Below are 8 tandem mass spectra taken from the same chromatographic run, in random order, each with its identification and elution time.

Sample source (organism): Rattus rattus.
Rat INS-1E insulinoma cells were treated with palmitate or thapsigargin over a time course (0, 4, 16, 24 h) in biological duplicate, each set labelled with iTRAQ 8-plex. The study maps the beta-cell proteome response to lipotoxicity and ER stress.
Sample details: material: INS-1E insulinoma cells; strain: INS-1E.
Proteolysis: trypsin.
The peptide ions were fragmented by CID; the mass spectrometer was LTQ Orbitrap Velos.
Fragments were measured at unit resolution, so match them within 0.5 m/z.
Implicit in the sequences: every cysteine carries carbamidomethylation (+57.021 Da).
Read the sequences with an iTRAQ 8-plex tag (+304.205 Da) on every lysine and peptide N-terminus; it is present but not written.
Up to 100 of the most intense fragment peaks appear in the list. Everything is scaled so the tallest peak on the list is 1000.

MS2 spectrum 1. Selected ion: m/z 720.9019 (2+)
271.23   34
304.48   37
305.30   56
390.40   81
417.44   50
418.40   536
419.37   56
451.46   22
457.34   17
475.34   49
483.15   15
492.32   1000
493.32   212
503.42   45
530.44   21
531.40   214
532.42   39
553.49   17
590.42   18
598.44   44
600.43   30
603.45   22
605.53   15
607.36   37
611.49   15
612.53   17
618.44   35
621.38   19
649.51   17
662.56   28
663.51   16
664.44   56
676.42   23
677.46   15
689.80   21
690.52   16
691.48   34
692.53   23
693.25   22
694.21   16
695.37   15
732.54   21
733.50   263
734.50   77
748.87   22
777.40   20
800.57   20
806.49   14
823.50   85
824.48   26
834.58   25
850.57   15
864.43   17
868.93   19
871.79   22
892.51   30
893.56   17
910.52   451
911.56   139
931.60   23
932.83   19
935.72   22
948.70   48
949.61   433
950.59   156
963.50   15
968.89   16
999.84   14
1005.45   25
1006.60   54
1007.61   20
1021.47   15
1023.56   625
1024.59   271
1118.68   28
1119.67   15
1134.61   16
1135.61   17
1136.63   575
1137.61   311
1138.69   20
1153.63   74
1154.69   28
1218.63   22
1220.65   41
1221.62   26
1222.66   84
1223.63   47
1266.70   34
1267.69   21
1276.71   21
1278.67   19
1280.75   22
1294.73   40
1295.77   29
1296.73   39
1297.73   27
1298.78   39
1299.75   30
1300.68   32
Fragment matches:
y4 492.32
y5 607.36
y7 823.50
y8 910.52
y9 1023.56
b1 418.40
b2 531.40
b3 618.44
b4 733.50
b5 834.58
b6 949.61
b7 1006.60
b8 1153.63
b9 1266.70
y2-NH3 271.23
y4-NH3 475.34
y6-NH3 691.48
y8-H2O 892.51
b3-H2O 600.43
b6-H2O 931.60
a1 390.40
a2 503.42
b1 13C 419.37
y4 13C 493.32
b2 13C 532.42
b4 13C 734.50
y7 13C 824.48
y8 13C 911.56
b6 13C 950.59
b7 13C 1007.61
y9 13C 1024.59
b8 13C 1154.69
b9 13C 1267.69
Proposed peptide: LISDTDGFIR
Estimated confidence: 99%
tR = 52.7 min

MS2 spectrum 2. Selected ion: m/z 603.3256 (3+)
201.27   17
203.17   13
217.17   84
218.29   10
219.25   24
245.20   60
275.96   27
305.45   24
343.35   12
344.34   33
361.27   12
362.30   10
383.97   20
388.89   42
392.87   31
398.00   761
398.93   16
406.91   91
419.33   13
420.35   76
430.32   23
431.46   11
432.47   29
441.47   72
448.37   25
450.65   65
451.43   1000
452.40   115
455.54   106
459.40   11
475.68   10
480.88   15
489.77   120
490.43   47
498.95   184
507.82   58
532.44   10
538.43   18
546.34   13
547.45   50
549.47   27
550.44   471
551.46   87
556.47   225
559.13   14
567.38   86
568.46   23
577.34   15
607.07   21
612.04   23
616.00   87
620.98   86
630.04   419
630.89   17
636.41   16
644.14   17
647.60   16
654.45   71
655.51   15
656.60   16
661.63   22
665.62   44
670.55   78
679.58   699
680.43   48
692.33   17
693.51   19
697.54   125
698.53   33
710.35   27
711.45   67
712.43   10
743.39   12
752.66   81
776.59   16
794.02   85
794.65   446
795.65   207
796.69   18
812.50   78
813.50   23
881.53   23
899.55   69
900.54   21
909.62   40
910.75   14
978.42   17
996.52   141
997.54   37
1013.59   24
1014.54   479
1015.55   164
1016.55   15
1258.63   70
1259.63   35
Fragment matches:
y1 451.43
y2 550.44
y2^2 275.96
y3 697.54
y4 794.65
y5 909.62
y5^2 455.54
b1 420.35
b2 567.38
b3 654.45
b4 711.45
b5 812.50
b5^2 406.91
b6 899.55
b7 1014.54
b7^2 507.82
b8^2 556.47
b9 1258.63
b9^2 630.04
b10^2 679.58
y6-H2O^2 489.77
b6-H2O 881.53
b6-H2O^2 441.47
b8-H2O^2 547.45
b9-H2O^2 620.98
b10-H2O^2 670.55
y4^2 or b5-H2O^2 398.00
y6^2 or b7-H2O^2 498.95
b7-H2O or y6 996.52
y1 13C 452.40
y2 13C 551.46
b2 13C 568.46
b3 13C 655.51
y3 13C 698.53
b4 13C 712.43
y4 13C 795.65
b5 13C 813.50
b6 13C 900.54
y5 13C 910.75
b7 13C 1015.55
b9 13C 1259.63
Proposed peptide: DFSGTSDPFVK
Estimated confidence: 99%
tR = 46.4 min

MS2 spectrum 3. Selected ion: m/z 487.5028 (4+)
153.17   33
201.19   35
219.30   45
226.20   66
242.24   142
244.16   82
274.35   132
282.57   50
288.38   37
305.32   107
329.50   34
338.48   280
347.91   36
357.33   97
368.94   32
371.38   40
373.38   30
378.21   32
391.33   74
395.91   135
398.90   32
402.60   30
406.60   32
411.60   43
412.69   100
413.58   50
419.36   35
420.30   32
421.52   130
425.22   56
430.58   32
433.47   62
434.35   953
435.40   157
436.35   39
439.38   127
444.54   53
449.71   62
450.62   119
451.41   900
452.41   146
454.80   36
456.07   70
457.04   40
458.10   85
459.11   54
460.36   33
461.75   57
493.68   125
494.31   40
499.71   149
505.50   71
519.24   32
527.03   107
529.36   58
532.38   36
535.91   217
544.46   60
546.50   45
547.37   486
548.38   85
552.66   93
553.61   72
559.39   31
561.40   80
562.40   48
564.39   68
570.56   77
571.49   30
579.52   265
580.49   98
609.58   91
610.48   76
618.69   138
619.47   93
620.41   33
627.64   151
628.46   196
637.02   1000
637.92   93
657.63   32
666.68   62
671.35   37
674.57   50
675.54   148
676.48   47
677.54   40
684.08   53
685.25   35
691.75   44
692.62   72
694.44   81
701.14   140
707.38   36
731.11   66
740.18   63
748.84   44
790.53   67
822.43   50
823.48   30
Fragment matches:
y1 451.41
y3 694.44
y4^2 421.52
y6^2 535.91
y7^2 579.52
y8^2 637.02
y9^2 701.14
b1 434.35
b2 547.37
b3 675.54
b4 790.53
b5^2 439.38
b8^2 627.64
b1 13C 435.40
y1 13C 452.41
b2 13C 548.38
Proposed peptide: ELQDSTQM[Oxidation]NEK
Estimated confidence: 99%
tR = 26.6 min

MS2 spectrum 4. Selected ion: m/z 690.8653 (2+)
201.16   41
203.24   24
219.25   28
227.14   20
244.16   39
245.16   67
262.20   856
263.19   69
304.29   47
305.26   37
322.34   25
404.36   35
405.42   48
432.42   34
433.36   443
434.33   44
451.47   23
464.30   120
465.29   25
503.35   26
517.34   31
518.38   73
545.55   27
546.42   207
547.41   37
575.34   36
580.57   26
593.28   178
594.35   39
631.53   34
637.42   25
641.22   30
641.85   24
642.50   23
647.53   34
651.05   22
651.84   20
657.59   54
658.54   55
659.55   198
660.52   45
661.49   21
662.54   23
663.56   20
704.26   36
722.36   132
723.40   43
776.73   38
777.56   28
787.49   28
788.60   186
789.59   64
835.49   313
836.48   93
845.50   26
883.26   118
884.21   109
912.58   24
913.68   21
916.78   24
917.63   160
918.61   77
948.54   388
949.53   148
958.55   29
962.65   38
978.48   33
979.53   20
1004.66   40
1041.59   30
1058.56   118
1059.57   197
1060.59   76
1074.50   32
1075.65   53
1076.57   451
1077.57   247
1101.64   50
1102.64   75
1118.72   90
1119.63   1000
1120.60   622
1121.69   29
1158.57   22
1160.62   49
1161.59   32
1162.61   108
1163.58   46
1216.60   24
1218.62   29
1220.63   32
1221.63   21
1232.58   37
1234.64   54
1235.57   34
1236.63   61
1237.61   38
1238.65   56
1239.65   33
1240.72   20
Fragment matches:
y2 262.20
y4 464.30
y5 593.28
y6 722.36
y7 835.49
y8 948.54
b1 433.36
b2 546.42
b3 659.55
b4 788.60
b5 917.63
b6 1004.66
b7 1119.63
y2-NH3 245.16
y5-H2O 575.34
b3-NH3 642.50
b7-H2O 1101.64
b7-NH3 1102.64
a1 405.42
a2 518.38
a3 631.53
b1 13C 434.33
y4 13C 465.29
b2 13C 547.41
y5 13C 594.35
b3 13C 660.52
y6 13C 723.40
b4 13C 789.59
y7 13C 836.48
b5 13C 918.61
y8 13C 949.53
b7 13C 1120.60
Proposed peptide: QILEESDSR
Estimated confidence: 99%
tR = 34.0 min

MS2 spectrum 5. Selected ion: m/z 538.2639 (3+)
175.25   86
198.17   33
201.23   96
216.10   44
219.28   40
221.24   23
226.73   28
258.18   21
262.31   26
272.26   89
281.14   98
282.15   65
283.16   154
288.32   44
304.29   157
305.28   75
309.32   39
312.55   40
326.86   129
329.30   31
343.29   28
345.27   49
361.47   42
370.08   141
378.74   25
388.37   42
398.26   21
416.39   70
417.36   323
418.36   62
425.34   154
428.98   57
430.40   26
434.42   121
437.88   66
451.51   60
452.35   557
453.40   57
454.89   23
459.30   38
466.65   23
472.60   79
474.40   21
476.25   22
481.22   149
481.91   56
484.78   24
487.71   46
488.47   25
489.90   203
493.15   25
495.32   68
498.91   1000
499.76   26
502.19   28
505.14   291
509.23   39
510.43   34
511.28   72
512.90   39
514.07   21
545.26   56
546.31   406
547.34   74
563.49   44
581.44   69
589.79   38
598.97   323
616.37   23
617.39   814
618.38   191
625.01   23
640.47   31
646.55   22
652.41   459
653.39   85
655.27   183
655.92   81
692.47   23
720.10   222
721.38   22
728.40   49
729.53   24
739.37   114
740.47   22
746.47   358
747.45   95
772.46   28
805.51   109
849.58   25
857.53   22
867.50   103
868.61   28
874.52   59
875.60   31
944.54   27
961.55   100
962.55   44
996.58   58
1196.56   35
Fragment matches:
y1 175.25
y2 304.29
y3 417.36
y4 546.31
y5 617.39
y5^2 309.32
y6 746.47
y7 874.52
y7^2 437.88
y8 961.55
y8^2 481.22
y10^2 581.44
b1 452.35
b3 652.41
b3^2 326.86
b4 739.37
b5 867.50
b5^2 434.42
b6 996.58
b6^2 498.91
b8 1196.56
b8^2 598.97
b9^2 655.27
b10^2 720.10
b5-H2O^2 425.34
b6-H2O^2 489.90
a2 495.32
y3 13C 418.36
b1 13C 453.40
y4 13C 547.34
y5 13C 618.38
b3 13C 653.39
b4 13C 740.47
y6 13C 747.45
b5 13C 868.61
y7 13C 875.60
y8 13C 962.55
Proposed peptide: M[Oxidation]AESQEAELER
Estimated confidence: 99%
tR = 26.9 min

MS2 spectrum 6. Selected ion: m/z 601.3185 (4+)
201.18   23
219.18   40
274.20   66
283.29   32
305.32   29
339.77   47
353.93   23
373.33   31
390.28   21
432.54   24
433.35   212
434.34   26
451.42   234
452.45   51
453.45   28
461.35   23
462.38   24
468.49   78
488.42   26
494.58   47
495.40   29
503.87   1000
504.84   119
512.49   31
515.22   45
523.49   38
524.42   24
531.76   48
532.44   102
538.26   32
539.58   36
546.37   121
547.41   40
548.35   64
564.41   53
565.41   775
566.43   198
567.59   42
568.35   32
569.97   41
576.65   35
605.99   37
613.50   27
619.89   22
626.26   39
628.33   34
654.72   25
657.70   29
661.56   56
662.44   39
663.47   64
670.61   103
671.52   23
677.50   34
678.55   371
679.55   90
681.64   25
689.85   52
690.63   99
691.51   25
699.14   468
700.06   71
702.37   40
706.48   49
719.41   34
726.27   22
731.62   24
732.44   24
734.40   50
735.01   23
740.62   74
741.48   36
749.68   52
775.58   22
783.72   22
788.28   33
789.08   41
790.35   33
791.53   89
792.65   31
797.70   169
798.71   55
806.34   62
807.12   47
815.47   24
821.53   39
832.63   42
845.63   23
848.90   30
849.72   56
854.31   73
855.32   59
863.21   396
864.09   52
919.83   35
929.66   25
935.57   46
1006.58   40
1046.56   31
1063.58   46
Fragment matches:
y1 451.42
y2 565.41
y3 678.55
y9^2 670.61
b1 433.35
b2 546.37
b3 706.48
b4 821.53
b5 935.57
b7 1063.58
b7^2 532.44
b13^2 863.21
b7-NH3 1046.56
b12-H2O^2 797.70
y6^2 or b6^2 503.87
y10^2 or b10^2 699.14
y4 or y12^2 791.53
y1 13C 452.45
y2 13C 566.43
y3 13C 679.55
Proposed peptide: QLCDNAGFDATNILNK
Estimated confidence: 99%
tR = 51.9 min

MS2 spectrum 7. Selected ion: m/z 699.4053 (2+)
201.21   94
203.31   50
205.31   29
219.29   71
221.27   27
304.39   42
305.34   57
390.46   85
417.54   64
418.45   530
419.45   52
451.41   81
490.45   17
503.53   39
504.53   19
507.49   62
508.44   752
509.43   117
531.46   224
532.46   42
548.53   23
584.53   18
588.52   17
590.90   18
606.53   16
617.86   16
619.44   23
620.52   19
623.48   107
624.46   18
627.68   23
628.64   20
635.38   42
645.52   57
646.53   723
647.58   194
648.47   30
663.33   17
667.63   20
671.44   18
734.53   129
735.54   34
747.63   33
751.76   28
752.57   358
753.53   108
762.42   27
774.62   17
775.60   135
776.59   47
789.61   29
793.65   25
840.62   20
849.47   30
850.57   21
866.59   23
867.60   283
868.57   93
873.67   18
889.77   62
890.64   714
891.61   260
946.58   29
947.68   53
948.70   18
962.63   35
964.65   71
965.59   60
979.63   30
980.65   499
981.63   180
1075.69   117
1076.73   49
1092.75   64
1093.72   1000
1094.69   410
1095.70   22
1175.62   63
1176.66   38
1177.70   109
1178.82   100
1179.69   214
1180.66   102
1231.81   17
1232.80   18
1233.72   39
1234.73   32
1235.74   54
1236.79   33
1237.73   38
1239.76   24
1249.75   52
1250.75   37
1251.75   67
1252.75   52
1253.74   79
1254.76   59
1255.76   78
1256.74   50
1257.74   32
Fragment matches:
y1 451.41
y2 508.44
y3 623.48
y4 752.57
y5 867.60
y6 980.65
b1 418.45
b2 531.46
b3 646.53
b4 775.60
b5 890.64
b6 947.68
y2-H2O 490.45
y4-H2O 734.53
y5-H2O 849.47
y6-H2O 962.63
a1 390.46
a2 503.53
a4 747.63
b1 13C 419.45
y2 13C 509.43
b2 13C 532.46
y3 13C 624.46
b3 13C 647.58
y4 13C 753.53
b4 13C 776.59
y5 13C 868.57
b5 13C 891.61
b6 13C 948.70
y6 13C 981.63
Proposed peptide: LLDEDGK
Estimated confidence: 99%
tR = 40.2 min

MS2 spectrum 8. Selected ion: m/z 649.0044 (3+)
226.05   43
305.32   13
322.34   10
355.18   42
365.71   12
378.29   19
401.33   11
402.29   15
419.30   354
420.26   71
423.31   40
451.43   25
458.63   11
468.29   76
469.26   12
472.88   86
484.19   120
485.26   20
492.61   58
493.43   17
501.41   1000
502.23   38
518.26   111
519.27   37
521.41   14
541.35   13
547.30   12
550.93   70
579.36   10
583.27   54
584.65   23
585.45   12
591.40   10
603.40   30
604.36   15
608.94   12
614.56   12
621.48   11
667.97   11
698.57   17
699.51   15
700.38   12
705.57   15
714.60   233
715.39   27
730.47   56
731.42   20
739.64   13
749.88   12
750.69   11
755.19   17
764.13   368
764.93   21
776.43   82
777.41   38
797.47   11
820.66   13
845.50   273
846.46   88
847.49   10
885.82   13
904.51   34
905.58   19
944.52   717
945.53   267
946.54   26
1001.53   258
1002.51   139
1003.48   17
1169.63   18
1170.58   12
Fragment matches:
y3 419.30
y4 518.26
y6 776.43
y7 904.51
y8 1001.53
y8^2 501.41
y9^2 550.93
b1 468.29
b3 730.47
b4 845.50
b4^2 423.31
b5 944.52
b5^2 472.88
b9^2 714.60
b10^2 764.13
a2 603.40
y3 13C 420.26
b1 13C 469.26
y4 13C 519.27
b3 13C 731.42
y6 13C 777.41
b4 13C 846.46
y7 13C 905.58
b5 13C 945.53
y8 13C 1002.51
Proposed peptide: YYVDVPQEEVPFR
Estimated confidence: 99%
tR = 52.3 min